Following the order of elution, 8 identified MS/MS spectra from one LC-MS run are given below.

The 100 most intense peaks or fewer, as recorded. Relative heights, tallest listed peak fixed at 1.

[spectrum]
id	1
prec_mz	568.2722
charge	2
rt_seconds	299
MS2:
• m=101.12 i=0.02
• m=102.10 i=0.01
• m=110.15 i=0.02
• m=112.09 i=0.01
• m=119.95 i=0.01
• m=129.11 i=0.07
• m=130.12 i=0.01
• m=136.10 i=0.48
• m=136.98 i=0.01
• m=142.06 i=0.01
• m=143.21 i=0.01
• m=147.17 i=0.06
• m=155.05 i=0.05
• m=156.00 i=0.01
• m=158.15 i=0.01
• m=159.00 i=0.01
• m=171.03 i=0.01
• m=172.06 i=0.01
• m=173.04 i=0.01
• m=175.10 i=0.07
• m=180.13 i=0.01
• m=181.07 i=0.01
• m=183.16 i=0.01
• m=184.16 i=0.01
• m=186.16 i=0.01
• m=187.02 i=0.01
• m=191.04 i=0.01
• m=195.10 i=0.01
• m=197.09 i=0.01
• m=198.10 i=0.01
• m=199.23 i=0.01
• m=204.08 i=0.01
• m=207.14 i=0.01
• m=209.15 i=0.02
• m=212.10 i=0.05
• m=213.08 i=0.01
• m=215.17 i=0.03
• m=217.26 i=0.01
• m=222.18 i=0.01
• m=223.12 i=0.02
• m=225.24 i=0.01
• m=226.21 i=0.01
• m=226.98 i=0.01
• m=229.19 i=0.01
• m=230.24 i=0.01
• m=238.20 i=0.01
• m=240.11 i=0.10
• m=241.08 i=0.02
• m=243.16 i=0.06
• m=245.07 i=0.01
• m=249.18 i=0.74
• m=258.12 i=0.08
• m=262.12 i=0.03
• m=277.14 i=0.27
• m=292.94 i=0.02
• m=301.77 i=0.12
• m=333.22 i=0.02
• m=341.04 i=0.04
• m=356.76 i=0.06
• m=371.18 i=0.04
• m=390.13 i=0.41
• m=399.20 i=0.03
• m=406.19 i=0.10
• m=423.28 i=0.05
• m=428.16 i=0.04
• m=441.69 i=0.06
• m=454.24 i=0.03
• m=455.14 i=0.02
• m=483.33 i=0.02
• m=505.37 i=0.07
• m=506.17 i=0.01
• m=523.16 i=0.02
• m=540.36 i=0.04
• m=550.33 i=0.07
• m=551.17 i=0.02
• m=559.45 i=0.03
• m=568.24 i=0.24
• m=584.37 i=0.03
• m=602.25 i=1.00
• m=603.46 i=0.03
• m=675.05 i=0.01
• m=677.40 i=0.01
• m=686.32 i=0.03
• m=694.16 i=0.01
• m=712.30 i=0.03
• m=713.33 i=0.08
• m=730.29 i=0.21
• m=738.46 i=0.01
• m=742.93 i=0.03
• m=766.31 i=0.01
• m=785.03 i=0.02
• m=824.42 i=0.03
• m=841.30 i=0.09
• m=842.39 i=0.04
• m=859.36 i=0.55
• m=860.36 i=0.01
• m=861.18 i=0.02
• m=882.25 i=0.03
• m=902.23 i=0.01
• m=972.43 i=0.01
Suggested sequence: YLEQPDGASR
Chance of being right: 99%
Residues whose order the peaks leave open: Y1-L2, P5-D6, G7-A8
Ion assignments: y1 at 175.10 | a2 at 249.18 | y2 at 262.12 | b2 at 277.14 | y6^2+ at 301.77 | y4 at 390.13 | b3 at 406.19 | y6 at 602.25 | y7-H2O at 712.30 | y7-NH3 at 713.33 | y7 at 730.29 | y8-H2O at 841.30 | y8 at 859.36 | y8 13C at 860.36

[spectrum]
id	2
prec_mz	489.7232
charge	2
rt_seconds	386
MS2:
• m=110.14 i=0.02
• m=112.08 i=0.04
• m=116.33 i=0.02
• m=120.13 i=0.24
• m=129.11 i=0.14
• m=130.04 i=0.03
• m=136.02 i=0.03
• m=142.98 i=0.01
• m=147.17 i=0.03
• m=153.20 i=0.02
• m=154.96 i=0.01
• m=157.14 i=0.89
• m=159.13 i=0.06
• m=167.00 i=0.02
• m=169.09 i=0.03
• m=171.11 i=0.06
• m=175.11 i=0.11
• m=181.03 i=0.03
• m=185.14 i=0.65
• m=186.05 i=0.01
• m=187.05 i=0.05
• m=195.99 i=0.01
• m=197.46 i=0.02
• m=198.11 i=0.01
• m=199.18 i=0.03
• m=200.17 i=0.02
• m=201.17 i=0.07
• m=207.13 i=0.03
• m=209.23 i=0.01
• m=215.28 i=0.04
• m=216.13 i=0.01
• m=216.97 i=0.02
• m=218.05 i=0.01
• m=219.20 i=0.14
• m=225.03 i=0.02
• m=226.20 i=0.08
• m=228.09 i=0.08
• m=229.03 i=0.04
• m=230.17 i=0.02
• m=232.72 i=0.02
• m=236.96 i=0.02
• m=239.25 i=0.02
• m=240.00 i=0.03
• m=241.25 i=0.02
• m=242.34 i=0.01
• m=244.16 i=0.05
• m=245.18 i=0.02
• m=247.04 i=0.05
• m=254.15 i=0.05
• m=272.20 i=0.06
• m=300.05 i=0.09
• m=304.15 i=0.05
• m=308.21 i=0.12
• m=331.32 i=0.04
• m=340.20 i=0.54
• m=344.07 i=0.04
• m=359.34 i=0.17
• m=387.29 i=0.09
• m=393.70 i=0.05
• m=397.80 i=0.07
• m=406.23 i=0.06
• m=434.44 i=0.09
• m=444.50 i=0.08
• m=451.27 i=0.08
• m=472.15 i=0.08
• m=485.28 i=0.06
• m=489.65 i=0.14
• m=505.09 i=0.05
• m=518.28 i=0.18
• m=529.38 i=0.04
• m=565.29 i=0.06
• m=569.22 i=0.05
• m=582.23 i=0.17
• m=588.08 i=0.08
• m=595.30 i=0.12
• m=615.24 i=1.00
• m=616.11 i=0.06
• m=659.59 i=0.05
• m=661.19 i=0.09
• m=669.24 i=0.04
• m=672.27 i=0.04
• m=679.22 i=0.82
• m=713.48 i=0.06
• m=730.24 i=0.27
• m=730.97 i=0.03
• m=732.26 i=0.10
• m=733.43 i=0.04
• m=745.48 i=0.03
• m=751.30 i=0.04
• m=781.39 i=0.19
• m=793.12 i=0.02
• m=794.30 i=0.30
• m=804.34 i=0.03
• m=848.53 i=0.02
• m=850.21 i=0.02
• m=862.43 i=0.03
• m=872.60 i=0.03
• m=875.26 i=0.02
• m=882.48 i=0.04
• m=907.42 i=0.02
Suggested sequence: ALDPMM[Oxidation]ER
Chance of being right: 95%
Residues whose order the peaks leave open: A1-L2
Ion assignments: a2 at 157.14 | y1 at 175.11 | b2 at 185.14 | a3 at 272.20 | b3 at 300.05 | y2 at 304.15 | y5^2+ at 340.20 | y3 at 451.27 | y4 at 582.23 | y5-H2O at 661.19 | y5 at 679.22 | y6 at 794.30 | b7 at 804.34

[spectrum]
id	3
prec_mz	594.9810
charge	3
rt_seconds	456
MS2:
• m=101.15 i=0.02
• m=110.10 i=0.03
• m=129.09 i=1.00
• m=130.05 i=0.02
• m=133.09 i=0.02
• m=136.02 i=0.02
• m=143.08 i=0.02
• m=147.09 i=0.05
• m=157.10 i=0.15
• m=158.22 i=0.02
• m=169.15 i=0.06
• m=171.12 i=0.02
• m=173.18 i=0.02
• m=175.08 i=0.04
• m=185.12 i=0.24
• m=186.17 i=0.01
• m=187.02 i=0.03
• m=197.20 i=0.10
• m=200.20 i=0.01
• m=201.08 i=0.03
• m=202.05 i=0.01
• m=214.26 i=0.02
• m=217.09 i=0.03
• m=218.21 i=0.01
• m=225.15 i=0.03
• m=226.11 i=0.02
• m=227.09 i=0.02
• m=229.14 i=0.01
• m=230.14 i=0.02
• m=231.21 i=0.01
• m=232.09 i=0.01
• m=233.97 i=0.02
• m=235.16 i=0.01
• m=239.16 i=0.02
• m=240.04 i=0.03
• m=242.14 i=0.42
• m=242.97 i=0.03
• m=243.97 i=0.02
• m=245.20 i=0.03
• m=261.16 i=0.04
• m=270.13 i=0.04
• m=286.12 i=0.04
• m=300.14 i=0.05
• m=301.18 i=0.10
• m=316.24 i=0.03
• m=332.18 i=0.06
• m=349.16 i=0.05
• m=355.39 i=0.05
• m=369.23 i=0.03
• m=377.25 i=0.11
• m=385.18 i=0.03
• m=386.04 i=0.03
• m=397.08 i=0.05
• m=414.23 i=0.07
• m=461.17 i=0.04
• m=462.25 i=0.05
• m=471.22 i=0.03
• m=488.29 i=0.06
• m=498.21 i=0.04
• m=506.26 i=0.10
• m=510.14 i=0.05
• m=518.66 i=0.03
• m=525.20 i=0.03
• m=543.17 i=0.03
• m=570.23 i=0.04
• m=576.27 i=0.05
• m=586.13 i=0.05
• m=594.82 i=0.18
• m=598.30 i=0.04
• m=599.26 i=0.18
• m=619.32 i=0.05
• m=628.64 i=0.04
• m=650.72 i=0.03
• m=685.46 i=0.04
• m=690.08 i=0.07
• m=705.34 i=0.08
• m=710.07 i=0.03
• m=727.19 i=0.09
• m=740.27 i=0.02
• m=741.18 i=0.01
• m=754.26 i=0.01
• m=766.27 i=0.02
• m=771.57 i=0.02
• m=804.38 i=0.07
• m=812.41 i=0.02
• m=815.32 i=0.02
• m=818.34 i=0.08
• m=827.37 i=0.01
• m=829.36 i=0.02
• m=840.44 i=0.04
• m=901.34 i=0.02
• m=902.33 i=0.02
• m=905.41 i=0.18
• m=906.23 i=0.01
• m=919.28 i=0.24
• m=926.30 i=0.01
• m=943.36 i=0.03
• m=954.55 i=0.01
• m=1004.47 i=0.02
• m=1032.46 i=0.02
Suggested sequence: KIGDLAC[Carbamidomethyl]ANIQHLSSR
Chance of being right: 99%
Residues whose order the peaks leave open: K1-I2, G3-D4, L5-A6, C7-A8, S14-R16
Ion assignments: a1 at 101.15 | imm(H) at 110.10 | y1-H2O at 157.10 | b2-NH3 at 225.15 | b2 at 242.14 | y3 at 349.16 | b4 at 414.23 | y4 at 462.25 | b6 at 598.30 | y5 at 599.26 | y12^2+ at 685.46 | y6 at 727.19 | b8 at 829.36 | y7 at 840.44 | b9 at 943.36

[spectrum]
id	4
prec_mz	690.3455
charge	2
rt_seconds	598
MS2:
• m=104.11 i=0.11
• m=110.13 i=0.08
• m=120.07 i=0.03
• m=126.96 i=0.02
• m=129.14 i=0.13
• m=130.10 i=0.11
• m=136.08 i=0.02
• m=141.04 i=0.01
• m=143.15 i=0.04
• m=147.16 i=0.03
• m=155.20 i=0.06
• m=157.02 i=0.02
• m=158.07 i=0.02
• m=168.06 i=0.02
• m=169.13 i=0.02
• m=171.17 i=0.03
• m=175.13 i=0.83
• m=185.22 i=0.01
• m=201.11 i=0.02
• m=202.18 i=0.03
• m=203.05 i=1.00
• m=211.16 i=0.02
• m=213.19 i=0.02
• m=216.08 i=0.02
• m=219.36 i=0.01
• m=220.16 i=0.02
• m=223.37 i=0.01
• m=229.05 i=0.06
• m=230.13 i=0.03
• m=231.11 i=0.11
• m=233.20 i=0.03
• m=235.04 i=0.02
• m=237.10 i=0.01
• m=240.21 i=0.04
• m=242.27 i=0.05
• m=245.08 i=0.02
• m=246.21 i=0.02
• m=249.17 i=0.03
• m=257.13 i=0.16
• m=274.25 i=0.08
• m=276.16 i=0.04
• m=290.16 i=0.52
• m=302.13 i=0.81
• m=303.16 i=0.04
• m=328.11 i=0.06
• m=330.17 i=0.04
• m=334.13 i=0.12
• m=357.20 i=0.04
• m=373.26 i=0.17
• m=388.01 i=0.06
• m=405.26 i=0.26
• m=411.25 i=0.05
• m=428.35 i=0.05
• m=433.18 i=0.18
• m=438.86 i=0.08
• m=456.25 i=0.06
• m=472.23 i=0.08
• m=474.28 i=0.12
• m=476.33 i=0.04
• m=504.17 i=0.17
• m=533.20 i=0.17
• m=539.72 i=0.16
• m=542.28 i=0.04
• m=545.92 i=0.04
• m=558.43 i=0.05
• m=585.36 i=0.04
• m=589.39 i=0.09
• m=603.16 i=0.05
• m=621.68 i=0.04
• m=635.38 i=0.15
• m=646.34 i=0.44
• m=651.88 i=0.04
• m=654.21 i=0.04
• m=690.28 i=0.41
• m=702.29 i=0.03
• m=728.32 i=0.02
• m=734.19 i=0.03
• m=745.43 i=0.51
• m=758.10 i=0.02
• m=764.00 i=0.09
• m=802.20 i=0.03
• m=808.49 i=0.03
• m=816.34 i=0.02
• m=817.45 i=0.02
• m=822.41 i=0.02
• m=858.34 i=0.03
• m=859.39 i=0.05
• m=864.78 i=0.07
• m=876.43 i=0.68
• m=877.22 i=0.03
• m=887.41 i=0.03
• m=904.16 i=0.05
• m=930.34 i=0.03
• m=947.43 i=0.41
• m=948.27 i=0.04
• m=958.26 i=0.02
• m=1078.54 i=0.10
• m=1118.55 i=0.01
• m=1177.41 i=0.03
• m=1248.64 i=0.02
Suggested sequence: MAVMAMVIKDDR
Chance of being right: 99%
Residues whose order the peaks leave open: M1-A2
Ion assignments: y1-NH3 at 158.07 | y1 at 175.13 | b2 at 203.05 | a3 at 274.25 | y2 at 290.16 | b3 at 302.13 | y6^2+ at 373.26 | y3 at 405.26 | b4 at 433.18 | y7^2+ at 438.86 | y8^2+ at 474.28 | b5 at 504.17 | y4 at 533.20 | y9^2+ at 539.72 | y10^2+ at 589.39 | b6 at 635.38 | y5 at 646.34 | y6-NH3 at 728.32 | y6 at 745.43 | y7-H2O at 858.34 | y7-NH3 at 859.39 | y7 at 876.43 | y8 at 947.43 | y8 13C at 948.27 | y9 at 1078.54

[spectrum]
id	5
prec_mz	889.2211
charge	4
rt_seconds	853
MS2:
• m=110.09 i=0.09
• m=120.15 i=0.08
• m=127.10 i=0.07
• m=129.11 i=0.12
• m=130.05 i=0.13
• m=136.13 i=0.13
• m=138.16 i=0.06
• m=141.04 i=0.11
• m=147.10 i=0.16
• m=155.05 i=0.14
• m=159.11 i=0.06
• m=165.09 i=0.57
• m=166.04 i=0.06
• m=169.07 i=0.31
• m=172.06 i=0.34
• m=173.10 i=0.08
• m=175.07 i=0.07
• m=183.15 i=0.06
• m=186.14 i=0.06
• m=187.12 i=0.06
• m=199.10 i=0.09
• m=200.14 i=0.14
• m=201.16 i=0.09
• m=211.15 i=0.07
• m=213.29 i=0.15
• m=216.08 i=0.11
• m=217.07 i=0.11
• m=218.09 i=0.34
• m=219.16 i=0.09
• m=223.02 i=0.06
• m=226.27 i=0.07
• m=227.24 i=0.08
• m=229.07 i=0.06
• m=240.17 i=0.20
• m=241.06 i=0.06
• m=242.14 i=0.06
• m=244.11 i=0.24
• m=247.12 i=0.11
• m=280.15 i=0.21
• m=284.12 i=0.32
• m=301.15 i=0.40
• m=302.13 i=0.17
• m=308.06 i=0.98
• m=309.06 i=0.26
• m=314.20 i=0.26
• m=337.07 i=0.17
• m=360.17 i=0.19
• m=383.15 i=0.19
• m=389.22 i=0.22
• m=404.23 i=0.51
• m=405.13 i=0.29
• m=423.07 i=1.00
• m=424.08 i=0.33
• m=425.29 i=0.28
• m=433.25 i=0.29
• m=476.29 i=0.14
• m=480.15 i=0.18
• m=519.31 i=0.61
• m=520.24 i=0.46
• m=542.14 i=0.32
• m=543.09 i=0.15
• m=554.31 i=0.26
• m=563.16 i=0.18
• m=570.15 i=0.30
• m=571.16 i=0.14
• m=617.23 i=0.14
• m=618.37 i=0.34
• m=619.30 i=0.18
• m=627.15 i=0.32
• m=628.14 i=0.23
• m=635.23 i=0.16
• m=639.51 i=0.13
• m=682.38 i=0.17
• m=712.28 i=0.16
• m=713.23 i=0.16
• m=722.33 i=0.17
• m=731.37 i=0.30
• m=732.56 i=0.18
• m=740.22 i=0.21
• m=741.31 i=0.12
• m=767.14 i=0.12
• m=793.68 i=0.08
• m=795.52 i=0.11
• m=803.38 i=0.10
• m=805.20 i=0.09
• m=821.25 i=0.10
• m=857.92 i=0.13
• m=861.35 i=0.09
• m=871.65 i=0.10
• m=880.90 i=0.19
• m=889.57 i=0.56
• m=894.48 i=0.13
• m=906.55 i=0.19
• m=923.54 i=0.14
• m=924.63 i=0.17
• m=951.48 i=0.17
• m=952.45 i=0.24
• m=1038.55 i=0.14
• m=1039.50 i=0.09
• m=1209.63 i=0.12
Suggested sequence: GNEVSALPATLDSLSIHQLAAQGELDQLKEHLR
Chance of being right: 90%
Residues whose order the peaks leave open: G1-N2, V4-H17, Q18-L25, H31-L32
Ion assignments: imm(H) at 110.09 | b2-NH3 at 155.05 | b2 at 172.06 | y1 at 175.07 | y3^2+ at 213.29 | b3-NH3 at 284.12 | b3 at 301.15 | b4-NH3 at 383.15 | y4 at 554.31 | y16^3+ at 617.23 | y5 at 682.38 | y6 at 795.52 | y7-NH3 at 906.55 | y7 at 923.54 | y8 at 1038.55 | y8 13C at 1039.50

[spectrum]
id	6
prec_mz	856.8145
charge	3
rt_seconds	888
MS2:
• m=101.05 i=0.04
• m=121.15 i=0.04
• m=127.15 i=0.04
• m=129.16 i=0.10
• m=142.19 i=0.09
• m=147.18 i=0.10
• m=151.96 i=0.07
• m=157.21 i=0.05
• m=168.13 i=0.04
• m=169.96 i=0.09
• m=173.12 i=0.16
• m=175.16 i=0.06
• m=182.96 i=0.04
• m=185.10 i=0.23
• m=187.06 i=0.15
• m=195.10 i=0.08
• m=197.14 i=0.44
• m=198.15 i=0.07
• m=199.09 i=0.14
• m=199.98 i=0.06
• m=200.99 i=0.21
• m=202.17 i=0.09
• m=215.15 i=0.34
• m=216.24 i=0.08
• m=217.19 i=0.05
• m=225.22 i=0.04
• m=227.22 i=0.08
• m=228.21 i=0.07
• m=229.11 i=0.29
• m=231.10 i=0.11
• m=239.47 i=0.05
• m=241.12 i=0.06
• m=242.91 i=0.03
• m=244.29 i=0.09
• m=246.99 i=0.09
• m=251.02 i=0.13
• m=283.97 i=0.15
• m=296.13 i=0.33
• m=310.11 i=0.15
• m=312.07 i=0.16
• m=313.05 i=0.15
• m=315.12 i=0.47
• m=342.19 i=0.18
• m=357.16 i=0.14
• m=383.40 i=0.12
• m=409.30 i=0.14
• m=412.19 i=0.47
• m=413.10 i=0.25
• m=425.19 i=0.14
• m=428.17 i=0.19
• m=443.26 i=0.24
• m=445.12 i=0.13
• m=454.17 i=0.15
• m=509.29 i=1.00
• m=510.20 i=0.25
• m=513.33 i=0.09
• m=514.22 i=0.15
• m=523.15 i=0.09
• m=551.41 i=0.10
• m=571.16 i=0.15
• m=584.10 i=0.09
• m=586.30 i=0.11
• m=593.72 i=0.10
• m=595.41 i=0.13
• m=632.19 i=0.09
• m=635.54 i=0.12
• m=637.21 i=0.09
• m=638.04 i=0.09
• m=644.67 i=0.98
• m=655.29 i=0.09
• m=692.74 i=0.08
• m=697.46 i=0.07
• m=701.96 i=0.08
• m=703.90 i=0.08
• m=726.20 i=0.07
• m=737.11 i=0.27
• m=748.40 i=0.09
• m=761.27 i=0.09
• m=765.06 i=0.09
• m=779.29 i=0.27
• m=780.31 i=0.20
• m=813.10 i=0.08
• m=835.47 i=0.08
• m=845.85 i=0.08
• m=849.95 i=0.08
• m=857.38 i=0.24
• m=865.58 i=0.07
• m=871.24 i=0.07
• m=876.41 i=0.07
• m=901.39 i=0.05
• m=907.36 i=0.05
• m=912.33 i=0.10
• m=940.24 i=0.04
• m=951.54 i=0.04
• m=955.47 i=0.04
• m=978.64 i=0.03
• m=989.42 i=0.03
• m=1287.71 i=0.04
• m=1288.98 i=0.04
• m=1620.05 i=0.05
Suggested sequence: LTVELAQDLLANPPDLKVEPPPAK
Chance of being right: 99%
Residues whose order the peaks leave open: L1-T2, V3-E4, L5-D8, A11-N12, P13-D15, K17-E19, P22-A23
Ion assignments: y1-H2O at 129.16 | y1 at 147.18 | a2 at 187.06 | b2-H2O at 197.14 | b2 at 215.15 | b3-H2O at 296.13 | y3 at 315.12 | y4 at 412.19 | b4-H2O at 425.19 | b4 at 443.26 | y5 at 509.29 | y5 13C at 510.20 | y12-H2O^2+ at 635.54 | y12^2+ at 644.67 | y14^2+ at 737.11 | y16^2+ at 849.95 | y8 at 865.58 | a9 at 955.47 | y9 at 978.64 | y12 at 1287.71

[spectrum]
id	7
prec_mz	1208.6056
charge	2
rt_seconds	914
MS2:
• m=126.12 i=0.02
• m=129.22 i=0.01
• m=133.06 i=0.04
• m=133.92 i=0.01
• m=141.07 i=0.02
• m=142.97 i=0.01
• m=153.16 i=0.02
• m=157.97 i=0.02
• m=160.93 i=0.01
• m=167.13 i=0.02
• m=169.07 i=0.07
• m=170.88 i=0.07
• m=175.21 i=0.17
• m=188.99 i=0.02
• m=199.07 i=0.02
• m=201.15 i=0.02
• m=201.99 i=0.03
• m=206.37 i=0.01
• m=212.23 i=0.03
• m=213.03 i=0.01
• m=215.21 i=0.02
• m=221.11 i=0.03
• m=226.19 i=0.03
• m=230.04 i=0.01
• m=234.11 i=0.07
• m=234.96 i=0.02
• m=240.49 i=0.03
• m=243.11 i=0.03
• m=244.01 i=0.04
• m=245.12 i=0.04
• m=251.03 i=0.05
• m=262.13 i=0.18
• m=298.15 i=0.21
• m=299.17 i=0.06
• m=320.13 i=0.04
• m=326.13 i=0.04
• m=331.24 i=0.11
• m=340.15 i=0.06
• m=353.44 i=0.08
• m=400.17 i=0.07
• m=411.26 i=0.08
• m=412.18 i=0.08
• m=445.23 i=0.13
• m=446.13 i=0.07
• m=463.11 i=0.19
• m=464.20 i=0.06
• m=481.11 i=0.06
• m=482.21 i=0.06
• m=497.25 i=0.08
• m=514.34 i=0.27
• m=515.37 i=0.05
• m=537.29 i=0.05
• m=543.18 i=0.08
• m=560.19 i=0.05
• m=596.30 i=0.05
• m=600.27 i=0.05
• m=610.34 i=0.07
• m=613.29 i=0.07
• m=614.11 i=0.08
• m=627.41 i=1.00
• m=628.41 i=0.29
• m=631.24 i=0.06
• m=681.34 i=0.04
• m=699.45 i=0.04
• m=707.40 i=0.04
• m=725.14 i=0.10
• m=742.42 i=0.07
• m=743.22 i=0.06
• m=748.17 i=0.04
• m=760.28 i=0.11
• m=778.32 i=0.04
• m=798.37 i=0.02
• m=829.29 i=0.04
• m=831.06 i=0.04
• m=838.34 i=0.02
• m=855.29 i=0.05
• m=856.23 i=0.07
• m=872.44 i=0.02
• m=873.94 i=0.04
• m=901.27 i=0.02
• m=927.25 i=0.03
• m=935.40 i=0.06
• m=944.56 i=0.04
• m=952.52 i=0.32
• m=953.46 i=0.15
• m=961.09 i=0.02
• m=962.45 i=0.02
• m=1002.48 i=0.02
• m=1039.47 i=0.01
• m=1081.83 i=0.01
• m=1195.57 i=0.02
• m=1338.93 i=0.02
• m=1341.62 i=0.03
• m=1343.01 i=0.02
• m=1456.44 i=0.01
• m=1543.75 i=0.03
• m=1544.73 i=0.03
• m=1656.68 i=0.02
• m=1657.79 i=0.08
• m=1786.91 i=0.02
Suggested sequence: C[Carbamidomethyl]TSNPAEIAMFLEPLDLPNKR
Chance of being right: 99%
Residues whose order the peaks leave open: C1-T2, S3-N4, I8-A9, M10-E13, P14-L15, P18-K20
Ion assignments: a1 at 133.06 | y1 at 175.21 | a2 at 234.11 | b2-H2O at 244.01 | b2 at 262.13 | b3-H2O at 331.24 | y3-NH3 at 400.17 | b4-H2O at 445.23 | b4 at 463.11 | b4 13C at 464.20 | y4-NH3 at 497.25 | y4 at 514.34 | y4 13C at 515.37 | b5-NH3 at 543.18 | b5 at 560.19 | y5-NH3 at 610.34 | b6-H2O at 613.29 | b6-NH3 at 614.11 | y5 at 627.41 | y5 13C at 628.41 | b6 at 631.24 | y6 at 742.42 | b7 at 760.28 | b8-H2O at 855.29 | b8-NH3 at 856.23 | b9-NH3 at 927.25 | b9 at 944.56 | y8 at 952.52 | y8 13C at 953.46 | b15-NH3 at 1657.79

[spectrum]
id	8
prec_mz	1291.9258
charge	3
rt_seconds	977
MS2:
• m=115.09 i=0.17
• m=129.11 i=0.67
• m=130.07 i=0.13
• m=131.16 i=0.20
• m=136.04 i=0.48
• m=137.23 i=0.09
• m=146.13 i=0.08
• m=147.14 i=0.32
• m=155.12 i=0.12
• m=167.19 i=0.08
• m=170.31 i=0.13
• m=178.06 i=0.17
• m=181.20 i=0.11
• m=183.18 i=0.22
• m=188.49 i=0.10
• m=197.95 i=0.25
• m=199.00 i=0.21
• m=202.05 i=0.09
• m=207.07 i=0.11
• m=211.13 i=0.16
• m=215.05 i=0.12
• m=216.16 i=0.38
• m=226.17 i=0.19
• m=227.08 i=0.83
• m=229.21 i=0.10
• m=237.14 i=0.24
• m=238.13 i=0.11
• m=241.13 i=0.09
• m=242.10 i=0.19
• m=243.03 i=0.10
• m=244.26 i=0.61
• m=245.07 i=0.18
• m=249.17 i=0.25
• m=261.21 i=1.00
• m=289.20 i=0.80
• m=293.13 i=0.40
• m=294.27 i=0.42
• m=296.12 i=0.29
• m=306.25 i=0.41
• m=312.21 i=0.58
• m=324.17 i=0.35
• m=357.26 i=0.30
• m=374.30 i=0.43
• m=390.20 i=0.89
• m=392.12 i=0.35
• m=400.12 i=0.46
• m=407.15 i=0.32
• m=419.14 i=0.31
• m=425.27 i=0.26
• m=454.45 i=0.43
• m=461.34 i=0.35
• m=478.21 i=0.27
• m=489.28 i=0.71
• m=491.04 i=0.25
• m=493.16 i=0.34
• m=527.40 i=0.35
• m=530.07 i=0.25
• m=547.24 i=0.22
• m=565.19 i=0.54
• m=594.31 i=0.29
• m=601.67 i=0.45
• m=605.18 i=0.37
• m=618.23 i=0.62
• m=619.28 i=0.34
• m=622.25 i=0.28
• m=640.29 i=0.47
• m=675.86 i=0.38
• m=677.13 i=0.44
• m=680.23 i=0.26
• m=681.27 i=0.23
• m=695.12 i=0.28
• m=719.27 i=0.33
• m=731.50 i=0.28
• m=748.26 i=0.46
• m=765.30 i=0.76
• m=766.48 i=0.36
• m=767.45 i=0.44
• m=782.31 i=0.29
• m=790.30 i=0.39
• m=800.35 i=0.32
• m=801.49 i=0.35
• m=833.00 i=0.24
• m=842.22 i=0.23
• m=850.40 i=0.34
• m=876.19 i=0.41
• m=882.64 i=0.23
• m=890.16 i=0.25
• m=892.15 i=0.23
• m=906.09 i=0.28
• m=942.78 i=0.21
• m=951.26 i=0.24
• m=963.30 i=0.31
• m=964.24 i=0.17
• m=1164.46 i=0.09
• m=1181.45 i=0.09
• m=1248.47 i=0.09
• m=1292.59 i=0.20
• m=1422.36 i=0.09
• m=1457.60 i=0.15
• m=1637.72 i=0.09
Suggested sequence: KSPLTIC[Carbamidomethyl]YPEYAGSNTYEEAAAYIQC[Carbamidomethyl]QFEDLNK
Chance of being right: 90%
Residues whose order the peaks leave open: K1-S2, P3-I6, P9-Y11, A12-T16, Y17-A22, Y23-I24, Q25-Q27
Ion assignments: y1-H2O at 129.11 | y2^2+ at 131.16 | imm(Y) at 136.04 | y1 at 147.14 | b2 at 216.16 | y2 at 261.21 | b3-NH3 at 296.12 | y3 at 374.30 | y4 at 489.28 | b5 or y8^2+ at 527.40 | y5 at 618.23 | y5 13C at 619.28 | b6 at 640.29 | b11^2+ at 677.13 | y6 at 765.30 | y6 13C at 766.48 | b7-H2O at 782.31 | b7 at 800.35 | b16^2+ at 892.15 | b8 at 963.30 | b8 13C at 964.24 | y9-NH3 or b21-H2O^2+ at 1164.46 | y9 at 1181.45 | y11 at 1457.60

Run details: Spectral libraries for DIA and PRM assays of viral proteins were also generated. Digested with trypsin. Instrument = Orbitrap Fusion Lumos. Fragments were measured at unit resolution, so match them within 0.5 m/z.